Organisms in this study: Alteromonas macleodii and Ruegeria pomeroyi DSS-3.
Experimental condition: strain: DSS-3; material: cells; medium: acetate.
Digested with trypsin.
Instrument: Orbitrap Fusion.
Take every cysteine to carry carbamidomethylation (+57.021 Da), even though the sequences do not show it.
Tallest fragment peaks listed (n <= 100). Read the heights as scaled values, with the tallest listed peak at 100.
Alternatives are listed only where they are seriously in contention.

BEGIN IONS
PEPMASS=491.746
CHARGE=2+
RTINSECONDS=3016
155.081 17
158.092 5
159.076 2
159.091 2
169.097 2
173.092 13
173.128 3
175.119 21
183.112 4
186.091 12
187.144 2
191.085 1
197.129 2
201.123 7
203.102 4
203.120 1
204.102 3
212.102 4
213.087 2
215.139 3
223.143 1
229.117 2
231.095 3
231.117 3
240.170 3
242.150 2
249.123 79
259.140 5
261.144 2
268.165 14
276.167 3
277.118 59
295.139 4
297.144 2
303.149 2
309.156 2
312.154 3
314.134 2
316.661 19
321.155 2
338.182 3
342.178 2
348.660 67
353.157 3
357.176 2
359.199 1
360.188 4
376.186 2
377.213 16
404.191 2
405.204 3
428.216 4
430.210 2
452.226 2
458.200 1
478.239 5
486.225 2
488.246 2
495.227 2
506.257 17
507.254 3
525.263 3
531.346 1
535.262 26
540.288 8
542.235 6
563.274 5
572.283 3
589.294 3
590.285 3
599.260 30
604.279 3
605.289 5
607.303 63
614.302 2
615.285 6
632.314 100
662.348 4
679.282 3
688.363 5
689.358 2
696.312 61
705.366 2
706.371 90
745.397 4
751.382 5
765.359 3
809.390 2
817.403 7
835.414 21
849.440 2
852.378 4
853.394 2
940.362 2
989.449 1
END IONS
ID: FEVTETTR
Certainty: near certain, 99%
Modifications: none
Formula: C42H67N11O16
Theoretical neutral mass: 981.4767 Da
Share of listed intensity explained: 45%
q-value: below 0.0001
Protein's organism: Ruegeria pomeroyi
Neutral mass: 981.477 Da
Order not shown by the fragments: none
Fragment assignments:
175.119  y1 +R
276.167  y2 +T
377.213  y3 +T
506.257  y4 +E
607.303  y5 +T
706.371  y6 +V
835.414  y7 +E
277.118  b2 +FE
376.186  b3 +V
158.092  y1-NH3
259.140  y2-NH3
359.199  y3-H2O
360.188  y3-NH3
488.246  y4-H2O
589.294  y5-H2O
688.363  y6-H2O
817.403  y7-H2O
249.123  a2
173.128  int(VT-CO)
183.112  int(VT-H2O)
201.123  int(VT)
203.102  int(TT)
229.117  int(EV)
Likely co-fragmented peptide: LQDAPPPPNPGGGPR [z=3] - b2 242.150, b3 357.176, b4 428.216, b5 525.263, y6 540.288, y8 751.382